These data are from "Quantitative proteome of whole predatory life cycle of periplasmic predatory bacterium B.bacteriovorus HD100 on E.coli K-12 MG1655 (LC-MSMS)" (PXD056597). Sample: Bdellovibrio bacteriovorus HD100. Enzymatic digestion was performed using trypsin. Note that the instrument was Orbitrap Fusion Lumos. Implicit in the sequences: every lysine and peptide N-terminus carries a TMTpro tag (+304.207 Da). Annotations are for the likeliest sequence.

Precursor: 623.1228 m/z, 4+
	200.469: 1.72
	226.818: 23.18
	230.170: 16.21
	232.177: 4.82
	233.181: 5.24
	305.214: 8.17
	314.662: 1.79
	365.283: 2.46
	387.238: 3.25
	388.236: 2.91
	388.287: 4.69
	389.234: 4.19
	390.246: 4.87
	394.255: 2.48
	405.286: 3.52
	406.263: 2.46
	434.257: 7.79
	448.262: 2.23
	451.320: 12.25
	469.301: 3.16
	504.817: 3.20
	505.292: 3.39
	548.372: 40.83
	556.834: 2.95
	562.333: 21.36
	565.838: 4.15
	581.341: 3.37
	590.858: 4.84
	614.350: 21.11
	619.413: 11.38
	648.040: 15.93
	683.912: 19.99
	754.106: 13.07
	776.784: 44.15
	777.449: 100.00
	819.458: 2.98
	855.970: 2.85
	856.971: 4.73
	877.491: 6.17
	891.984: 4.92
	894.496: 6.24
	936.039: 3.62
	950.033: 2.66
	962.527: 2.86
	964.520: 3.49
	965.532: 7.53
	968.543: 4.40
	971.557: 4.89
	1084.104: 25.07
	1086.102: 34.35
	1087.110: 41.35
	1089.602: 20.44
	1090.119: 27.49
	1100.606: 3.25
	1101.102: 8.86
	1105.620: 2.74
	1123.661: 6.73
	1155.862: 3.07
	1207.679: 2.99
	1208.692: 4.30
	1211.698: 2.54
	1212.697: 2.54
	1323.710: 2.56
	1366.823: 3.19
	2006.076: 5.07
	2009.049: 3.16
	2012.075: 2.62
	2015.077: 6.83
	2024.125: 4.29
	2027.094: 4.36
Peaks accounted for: y1+ +K at 451.320, y2+ +P at 548.372, y3+ +A at 619.413, y5+ +EE at 877.491, y7+ +GK at 1366.823, y7++ at 683.912, b1+ +E at 434.257, b2+ +A at 505.292, b3++ +K at 469.301, b4++ +A at 504.817, b5+ +D at 1123.661, b5++ at 562.333, b8+++ +GKE at 581.341, b9++ +E at 936.039, b10++ +A at 971.557, b10+++ at 648.040, a1+ at 406.263, tag ion at 305.214
Leading candidate: EAKADGKEEAPK, 0.99
PTMs: only the fixed ones | Chemical formula: C85[13C]28H189N19[15N]8O33 | Monoisotopic mass: 2488.4643 Da | Precursor error: -0.9 ppm | Backbone bonds with an ion: 10 of 11 | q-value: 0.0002 | Protein: Small ribosomal subunit protein uS2 (rpsB, Q6MGY6) | Position in protein: 245-256 | Organism: Bdellovibrio bacteriovorus | Neutral mass: 2488.462 Da | Residues whose order the peaks leave open: G6-K7